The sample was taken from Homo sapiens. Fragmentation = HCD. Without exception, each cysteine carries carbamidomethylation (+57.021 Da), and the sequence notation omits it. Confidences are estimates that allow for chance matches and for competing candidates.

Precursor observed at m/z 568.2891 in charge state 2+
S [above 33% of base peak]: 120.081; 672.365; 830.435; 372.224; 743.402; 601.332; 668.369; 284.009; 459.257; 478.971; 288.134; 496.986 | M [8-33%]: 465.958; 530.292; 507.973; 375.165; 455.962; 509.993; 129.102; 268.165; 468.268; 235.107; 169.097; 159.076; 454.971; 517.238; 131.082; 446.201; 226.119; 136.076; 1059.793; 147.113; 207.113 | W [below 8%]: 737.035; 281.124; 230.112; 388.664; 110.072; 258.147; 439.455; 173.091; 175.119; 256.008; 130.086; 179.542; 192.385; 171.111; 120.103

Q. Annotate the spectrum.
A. y1 +K 147.113, y3 +PQ 372.224, y4 +S 459.257, y5 +A 530.292, y6 +A 601.332, y7 +A 672.365, y8 +A 743.402, y9 +S 830.435, b2 +AS 159.076, y1-18 129.102, y1-17 130.086, y2-17 258.147, b3-18 288.134, b4-18 375.165, b5-18 446.201, b6-18 517.238, a2 131.082, internal SF-28 207.113, internal PQ 226.119, internal SAA 230.112, internal SF 235.107, imm F 120.081

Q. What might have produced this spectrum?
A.
- ASFSAAAASPQK (prob. 99%)

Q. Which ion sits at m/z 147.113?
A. That peak, m/z 147.113, is y1: the last residue (K), charge 1+.

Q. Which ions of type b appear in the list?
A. b2.

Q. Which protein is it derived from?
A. Akirin-2 (AKIRIN2, Q53H80), residues 49 to 60.

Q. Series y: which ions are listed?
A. y1, y3, y4, y5, y6, y7, y8 and y9.